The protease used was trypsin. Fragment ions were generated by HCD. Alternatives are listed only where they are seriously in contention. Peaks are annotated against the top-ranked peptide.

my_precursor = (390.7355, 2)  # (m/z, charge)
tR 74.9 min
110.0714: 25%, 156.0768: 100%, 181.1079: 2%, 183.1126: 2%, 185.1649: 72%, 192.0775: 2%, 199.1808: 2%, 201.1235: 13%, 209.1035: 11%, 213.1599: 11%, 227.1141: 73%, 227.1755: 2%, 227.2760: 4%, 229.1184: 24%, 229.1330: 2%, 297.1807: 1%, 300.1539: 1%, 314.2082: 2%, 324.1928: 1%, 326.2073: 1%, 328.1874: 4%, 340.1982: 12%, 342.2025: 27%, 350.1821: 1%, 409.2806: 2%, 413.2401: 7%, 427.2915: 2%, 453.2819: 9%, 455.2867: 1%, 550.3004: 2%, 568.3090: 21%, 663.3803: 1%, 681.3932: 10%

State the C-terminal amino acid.
It is histidine (H).

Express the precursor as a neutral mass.
Take the m/z, subtract 1.00728, multiply what remains by 2, and you get 779.456 Da.

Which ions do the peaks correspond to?
156.0768 -> y1, 227.1141 -> y2, 340.1982 -> y3, 453.2819 -> y4, 568.3090 -> y5, 681.3932 -> y6, 213.1599 -> b2, 328.1874 -> b3, 209.1035 -> y2-H2O, 550.3004 -> y5-H2O, 663.3803 -> y6-H2O, 185.1649 -> a2, 199.1808 -> internal-LI-CO, 201.1235 -> internal-LD-CO, 227.1755 -> internal-LI, 229.1184 -> internal-LD, 342.2025 -> internal-LDL, 413.2401 -> internal-DLIA, 455.2867 -> internal-LDLI, 110.0714 -> imm. H

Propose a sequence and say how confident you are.
VLDLIAH
P(correct): 0.99

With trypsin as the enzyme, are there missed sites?
No missed sites.

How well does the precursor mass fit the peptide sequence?
Computed m/z 390.7343, giving +3.0 ppm error.

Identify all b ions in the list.
b2 and b3.

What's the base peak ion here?
What appears at m/z 156.0768 is y1, namely the last residue (H), charge 1+.